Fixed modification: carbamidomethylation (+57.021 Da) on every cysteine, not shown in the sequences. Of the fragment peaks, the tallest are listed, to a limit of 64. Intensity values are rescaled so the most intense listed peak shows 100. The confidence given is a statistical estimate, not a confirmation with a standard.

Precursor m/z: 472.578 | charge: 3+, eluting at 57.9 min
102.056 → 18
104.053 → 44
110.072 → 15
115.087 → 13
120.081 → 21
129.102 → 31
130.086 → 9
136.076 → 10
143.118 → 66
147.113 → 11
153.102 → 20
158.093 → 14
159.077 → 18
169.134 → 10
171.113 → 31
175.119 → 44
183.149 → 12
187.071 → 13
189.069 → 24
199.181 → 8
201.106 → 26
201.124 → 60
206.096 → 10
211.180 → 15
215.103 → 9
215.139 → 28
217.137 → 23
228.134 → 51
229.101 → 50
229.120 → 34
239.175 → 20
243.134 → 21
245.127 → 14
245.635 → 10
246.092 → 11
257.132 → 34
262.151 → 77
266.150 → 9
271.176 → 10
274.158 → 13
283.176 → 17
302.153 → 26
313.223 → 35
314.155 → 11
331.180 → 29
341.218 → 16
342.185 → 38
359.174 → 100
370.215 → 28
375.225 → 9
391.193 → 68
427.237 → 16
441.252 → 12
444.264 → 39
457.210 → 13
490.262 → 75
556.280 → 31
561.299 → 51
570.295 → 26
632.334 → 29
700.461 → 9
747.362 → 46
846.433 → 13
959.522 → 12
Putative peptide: VEPMLVDAAVESR (0.99)
Mods: none
Elemental formula: C60H102N16O21S
Theoretical neutral mass: 1414.7126 Da
Explained intensity: 43%
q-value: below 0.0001
Protein: Glutamine--tRNA ligase (glnS, Q1D9U0)
Location: 509-521
Identified fragments: 102.056: E immonium, 104.053: M immonium, 158.093: y1-NH3, 175.119: y1, 201.124: a2, 229.120: b2, 245.127: y2-NH3, 245.635: y4²⁺, 262.151: y2, 342.185: int(PML), 391.193: y3, 441.252: int(PMLV), 457.210: b4, 490.262: y4, 556.280: int(PMLVD), 561.299: y5, 570.295: b5, 632.334: y6, 747.362: y7, 846.433: y8, 959.522: y9

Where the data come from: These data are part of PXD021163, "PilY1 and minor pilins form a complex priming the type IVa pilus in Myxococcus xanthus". Taxonomy: Myxococcus xanthus DK 1622. The sample: strain: DK1622 derivative. enzyme=trypsin. Which instrument? Q Exactive.